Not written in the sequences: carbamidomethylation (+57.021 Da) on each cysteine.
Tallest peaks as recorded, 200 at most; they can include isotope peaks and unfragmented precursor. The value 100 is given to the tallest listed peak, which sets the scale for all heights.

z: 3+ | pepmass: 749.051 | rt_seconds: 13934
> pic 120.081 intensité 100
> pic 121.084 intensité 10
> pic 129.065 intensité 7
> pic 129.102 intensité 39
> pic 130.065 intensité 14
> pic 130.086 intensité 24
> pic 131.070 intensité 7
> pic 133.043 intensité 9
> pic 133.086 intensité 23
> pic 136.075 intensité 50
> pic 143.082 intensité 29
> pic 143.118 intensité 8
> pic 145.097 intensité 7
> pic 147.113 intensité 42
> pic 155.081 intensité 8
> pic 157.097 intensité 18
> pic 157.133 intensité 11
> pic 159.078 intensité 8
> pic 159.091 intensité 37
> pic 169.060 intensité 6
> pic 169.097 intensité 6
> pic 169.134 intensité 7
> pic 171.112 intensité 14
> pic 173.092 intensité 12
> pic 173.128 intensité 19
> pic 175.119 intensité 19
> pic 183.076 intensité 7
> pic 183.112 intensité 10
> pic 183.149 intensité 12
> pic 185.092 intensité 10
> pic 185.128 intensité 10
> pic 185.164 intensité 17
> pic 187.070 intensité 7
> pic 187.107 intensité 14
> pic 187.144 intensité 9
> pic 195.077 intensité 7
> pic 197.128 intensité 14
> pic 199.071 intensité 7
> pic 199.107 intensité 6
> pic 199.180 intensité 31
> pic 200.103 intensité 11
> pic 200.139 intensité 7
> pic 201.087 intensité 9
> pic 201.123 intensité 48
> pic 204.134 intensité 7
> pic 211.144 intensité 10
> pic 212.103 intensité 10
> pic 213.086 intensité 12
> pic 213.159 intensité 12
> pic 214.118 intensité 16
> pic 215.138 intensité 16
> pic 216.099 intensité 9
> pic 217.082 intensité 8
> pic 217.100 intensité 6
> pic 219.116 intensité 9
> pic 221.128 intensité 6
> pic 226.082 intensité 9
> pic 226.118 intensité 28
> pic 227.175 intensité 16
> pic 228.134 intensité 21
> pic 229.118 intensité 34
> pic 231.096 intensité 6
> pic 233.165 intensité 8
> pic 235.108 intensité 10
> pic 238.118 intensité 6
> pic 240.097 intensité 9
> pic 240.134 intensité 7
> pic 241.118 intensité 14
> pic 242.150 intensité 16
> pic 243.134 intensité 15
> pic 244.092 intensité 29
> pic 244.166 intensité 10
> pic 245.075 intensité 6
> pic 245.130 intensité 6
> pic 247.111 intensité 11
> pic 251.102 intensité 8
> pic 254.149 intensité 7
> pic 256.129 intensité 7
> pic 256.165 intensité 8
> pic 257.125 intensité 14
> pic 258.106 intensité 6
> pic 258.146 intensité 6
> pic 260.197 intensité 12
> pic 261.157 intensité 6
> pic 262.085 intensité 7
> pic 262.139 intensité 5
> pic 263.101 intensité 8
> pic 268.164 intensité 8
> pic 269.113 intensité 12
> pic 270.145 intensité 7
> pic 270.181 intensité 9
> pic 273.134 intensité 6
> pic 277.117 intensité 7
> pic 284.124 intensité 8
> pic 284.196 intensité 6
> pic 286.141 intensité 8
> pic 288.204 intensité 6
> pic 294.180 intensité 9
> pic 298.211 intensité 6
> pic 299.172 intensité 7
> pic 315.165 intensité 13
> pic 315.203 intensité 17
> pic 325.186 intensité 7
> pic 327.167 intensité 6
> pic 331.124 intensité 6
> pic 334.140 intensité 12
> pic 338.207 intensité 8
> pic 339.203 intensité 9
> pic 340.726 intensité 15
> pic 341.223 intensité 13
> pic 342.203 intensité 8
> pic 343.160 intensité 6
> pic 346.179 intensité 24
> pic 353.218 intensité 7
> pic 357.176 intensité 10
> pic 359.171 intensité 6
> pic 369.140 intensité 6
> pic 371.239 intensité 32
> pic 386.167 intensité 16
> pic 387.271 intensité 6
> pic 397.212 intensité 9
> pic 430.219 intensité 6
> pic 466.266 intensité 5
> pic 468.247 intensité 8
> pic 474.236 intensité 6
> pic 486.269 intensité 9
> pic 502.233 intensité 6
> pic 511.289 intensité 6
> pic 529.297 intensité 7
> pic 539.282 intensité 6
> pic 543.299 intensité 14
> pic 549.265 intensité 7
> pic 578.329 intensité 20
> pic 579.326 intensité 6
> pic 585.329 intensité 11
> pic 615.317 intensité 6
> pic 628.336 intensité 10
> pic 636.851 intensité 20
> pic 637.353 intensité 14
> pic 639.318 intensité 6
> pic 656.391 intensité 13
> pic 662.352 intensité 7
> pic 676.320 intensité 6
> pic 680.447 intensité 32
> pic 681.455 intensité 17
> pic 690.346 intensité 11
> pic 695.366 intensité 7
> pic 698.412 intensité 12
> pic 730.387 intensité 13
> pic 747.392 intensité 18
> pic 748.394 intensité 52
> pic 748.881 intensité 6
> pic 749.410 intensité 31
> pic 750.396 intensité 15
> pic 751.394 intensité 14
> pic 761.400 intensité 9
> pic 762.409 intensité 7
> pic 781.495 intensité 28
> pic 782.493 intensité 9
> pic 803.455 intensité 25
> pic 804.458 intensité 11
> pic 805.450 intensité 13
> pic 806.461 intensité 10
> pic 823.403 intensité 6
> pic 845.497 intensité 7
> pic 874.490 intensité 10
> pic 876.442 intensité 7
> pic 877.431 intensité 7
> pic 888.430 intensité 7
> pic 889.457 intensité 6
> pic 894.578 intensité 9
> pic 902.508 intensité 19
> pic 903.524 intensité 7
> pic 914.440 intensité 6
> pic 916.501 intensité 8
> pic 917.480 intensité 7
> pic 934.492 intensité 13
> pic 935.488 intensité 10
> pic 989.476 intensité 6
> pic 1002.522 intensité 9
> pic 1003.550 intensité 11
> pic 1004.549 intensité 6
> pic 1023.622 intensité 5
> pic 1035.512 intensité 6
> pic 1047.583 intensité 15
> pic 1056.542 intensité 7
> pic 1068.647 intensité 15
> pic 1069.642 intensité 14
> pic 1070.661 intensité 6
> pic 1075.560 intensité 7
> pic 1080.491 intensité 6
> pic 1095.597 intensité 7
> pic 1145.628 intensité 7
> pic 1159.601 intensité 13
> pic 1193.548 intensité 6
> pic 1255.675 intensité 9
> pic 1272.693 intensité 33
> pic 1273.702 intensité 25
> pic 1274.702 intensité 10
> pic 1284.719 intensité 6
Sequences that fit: {"(carb)-VNESSLNWPQLENIGNFIK": "good, 85%"}
Modified residues: carbamylation on the N-terminus | Molecular formula: C100H153N27O32 | Calculated mass: 2244.1175 Da | Explained intensity: 25% | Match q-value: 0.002 | Precursor neutral mass: 2244.131 Da | Residues the ladder does not order: S4-W8, P9-Q10, N13-I14
Marked peaks: 120.081 is Imm-F | 121.084 is Imm-F M+1 | 129.102 is y1-H2O | 130.086 is y1-NH3 | 143.082 is b1 | 147.113 is y1 | 159.091 is Imm-W | 204.134 is y3 2+ | 240.097 is b2-NH3 | 257.125 is b2 | 260.197 is y2 | 261.157 is y4 2+ | 315.165 is int. SLN | 331.124 is int. NES | 339.203 is int. PQL | 357.176 is int. LEN | 369.140 is b3-NH3 | 386.167 is b3 | 468.247 is int. PQLE | 578.329 is y5 | 628.336 is y11-NH3 2+ | 636.851 is y11 2+ | 637.353 is y11 2+ M+1 | 805.450 is y7 | 806.461 is y7 M+1 | 917.480 is y8-NH3 | 934.492 is y8 | 935.488 is y8 M+1 | 1047.583 is y9 | 1255.675 is y11-NH3 | 1272.693 is y11 | 1273.702 is y11 M+1 | 1274.702 is y11 M+2

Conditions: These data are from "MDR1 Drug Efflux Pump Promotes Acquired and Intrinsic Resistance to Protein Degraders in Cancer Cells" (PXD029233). Taxonomy: Homo sapiens. Experimental condition: strain: SUM159; material: cancer cells; resistance: MZ1-resistant; extract: total proteome. The protease here was trypsin. Which fragmentation method? HCD.